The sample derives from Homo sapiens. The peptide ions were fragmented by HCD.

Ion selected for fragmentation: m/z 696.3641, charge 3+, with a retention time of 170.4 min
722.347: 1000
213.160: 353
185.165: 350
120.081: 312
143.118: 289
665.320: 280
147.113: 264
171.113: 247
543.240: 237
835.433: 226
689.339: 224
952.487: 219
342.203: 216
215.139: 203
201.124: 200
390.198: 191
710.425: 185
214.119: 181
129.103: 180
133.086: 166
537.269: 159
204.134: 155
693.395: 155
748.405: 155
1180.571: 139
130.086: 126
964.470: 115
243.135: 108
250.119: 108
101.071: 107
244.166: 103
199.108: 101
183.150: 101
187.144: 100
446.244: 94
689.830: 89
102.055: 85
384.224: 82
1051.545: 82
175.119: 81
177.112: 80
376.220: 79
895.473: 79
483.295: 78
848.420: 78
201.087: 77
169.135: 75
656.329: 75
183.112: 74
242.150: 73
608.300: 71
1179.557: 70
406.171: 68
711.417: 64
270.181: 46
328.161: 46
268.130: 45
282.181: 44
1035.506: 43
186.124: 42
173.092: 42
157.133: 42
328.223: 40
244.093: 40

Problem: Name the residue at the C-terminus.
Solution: That is lysine (K).

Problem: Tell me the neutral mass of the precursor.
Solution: Evaluating 3 × (m/z − 1.00728) gives 2086.070 Da.

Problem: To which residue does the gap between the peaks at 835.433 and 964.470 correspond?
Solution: A difference of 129.037 is observed; it matches glutamate (E), residue mass 129.043.

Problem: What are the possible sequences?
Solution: GIVNVNIPTSGAEIGGAFGGEK
Confidence in the match: confident

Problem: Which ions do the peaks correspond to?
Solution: y(1) +K 147.113, y(4) +GGE 390.198, y(5) +F 537.269, y(6) +A 608.300, y(7) +G 665.320, y(8) +G 722.347, y(9) +I 835.433, y(10) +E 964.470, y(11) +A 1035.506, y(13) +SG 1179.557, y(15)^2 +PT 689.339, b(2) +GI 171.113, b(3) +V 270.181, b(4) +N 384.224, b(5) +V 483.295, b(7) +NI 710.425, y(1)-H2O 129.103, y(1)-NH3 130.086, b(7)-NH3 693.395, a(2) 143.118, internal AE-CO 173.092, internal IV-CO 185.165, internal VN-CO 186.124, internal PT 199.108, internal AE 201.087, internal IV 213.160, internal VN 214.119, internal EI-CO 215.139, internal EI 243.135, internal GGE 244.093, internal NVN 328.161, internal PTSGAE 543.240, immonium E 102.055, immonium F 120.081

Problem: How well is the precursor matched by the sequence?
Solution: That is an error of +0.5 ppm, since the calculated m/z is 696.3638.

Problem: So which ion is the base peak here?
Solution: m/z 722.347 = y(8); the last 8 residues (GGAFGGEK), charge 1+.

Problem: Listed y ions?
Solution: y1, y4, y5, y6, y7, y8, y9, y10, y11, y13 and y15.

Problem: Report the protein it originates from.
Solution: Alpha-aminoadipic semialdehyde dehydrogenase (ALDH7A1, P49419), residues 479 to 500.